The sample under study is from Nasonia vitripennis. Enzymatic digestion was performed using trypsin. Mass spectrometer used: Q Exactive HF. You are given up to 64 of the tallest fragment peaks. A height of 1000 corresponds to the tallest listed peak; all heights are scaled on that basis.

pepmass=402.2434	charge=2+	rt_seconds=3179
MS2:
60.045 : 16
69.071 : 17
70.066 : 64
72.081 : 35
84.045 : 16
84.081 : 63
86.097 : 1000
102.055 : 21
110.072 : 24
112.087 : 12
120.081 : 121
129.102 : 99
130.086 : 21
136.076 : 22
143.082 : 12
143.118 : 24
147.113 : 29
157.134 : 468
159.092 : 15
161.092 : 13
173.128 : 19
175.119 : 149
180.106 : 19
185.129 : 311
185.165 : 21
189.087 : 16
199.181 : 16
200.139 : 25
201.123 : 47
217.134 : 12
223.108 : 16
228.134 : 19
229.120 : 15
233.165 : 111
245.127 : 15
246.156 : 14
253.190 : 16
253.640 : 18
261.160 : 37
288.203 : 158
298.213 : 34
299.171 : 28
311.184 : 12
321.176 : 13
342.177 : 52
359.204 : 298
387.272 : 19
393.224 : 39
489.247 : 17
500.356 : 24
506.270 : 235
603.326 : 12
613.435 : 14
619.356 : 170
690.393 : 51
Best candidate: LAIFPSR (confidence 0.99)
PTMs: none
Mass error: +2.6 ppm
Matched intensity: 76%
Bonds covered: 5 of 6
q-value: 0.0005
Source protein: Uncharacterized protein (100119832, A0A7M7G1U6)
Position in protein: 7-13
Organism: Nasonia vitripennis
Neutral mass: 802.472 Da
Order not fixed by the main ion series: P5-S6
Marked peaks: 60.045 [imm(S)] | 70.066 [imm(P)] | 86.097 [imm(L/I)] | 112.087 [imm(R-17)] | 120.081 [imm(F)] | 157.134 [a2] | 175.119 [y1] | 185.129 [b2] | 233.165 [int IF-28] | 245.127 [y2-17] | 253.640 [y4^2] | 261.160 [int IF] | 298.213 [b3] | 342.177 [y3-17] | 359.204 [y3] | 489.247 [y4-17] | 506.270 [y4] | 619.356 [y5] | 690.393 [y6]